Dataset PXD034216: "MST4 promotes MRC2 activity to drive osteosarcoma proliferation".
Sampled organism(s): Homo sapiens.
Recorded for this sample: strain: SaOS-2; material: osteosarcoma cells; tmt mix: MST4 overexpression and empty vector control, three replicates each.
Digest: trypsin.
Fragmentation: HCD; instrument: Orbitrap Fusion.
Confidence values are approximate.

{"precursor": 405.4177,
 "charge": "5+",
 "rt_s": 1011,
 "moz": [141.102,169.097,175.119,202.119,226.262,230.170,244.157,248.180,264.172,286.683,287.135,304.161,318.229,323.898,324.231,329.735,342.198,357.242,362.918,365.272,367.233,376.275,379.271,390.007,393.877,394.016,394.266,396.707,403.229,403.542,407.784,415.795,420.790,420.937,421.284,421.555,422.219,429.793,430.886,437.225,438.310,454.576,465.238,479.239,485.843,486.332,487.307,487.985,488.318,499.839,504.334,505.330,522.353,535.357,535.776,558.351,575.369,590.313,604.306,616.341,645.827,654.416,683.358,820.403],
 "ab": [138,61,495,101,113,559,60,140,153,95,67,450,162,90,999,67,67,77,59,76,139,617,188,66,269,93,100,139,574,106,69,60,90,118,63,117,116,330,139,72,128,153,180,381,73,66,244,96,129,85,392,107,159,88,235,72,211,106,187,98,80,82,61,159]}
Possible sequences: {"[TMT6plex]-HVC[Carbamidomethyl]GHHLHTVGGVVER": "very high"}
Formula: C84[13C]4H140N29[15N]O23S; Calculated mass: 2022.0533 Da; Precursor error: -0.6 ppm; Share of listed intensity explained: 34%; Residues the ladder does not order: V2-G4, T9-V10, G11-V13
Interpreted peaks: [(175.119, "y1"), (202.119, "y3^2"), (230.170, "whole tag"), (287.135, "y2-NH3"), (304.161, "y2"), (367.233, "b1"), (403.229, "y3"), (438.310, "a2"), (479.239, "b6^2"), (535.776, "b7^2"), (604.306, "b8^2"), (616.341, "y6"), (645.827, "b9-H2O^2"), (683.358, "b4"), (820.403, "b5")]